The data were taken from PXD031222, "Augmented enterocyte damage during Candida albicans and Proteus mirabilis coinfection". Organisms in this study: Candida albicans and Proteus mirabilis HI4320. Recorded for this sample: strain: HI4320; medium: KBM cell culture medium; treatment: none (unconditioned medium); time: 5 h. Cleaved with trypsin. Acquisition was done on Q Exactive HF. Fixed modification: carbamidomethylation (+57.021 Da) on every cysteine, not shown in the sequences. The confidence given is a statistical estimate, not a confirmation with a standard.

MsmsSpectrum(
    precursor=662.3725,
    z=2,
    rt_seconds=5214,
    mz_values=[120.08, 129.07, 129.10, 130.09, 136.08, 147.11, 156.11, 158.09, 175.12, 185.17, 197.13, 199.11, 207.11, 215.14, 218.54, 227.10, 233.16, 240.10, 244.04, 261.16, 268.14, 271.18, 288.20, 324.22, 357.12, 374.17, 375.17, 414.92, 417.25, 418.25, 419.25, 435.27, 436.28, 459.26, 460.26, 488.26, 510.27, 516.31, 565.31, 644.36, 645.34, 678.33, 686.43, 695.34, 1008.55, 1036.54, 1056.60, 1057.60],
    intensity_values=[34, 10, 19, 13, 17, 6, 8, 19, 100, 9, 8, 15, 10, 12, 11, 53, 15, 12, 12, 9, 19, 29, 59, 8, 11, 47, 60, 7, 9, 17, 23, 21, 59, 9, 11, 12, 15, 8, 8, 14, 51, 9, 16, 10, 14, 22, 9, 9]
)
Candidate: (-17.03)-QRLEQGLVELR - 99%
Calculated mass: 1322.7306 Da
Error: -0.2 ppm
Bonds covered: 8 of 10
Protein match: C4-dicarboxylate transporter (dcuA, B4EXE6)
Location: 209-219
Protein's organism: Proteus mirabilis
Precursor neutral mass: 1322.730 Da
Annotated peaks:
y1-NH3	158.09
y1	175.12
b2	268.14
y2-NH3	271.18
y2	288.20
y3	417.25
b4	510.27
y4	516.31
b6-NH3	678.33
y6	686.43
b6	695.34
a9	1008.55
b9	1036.54
y9	1056.60
y9 M+1	1057.60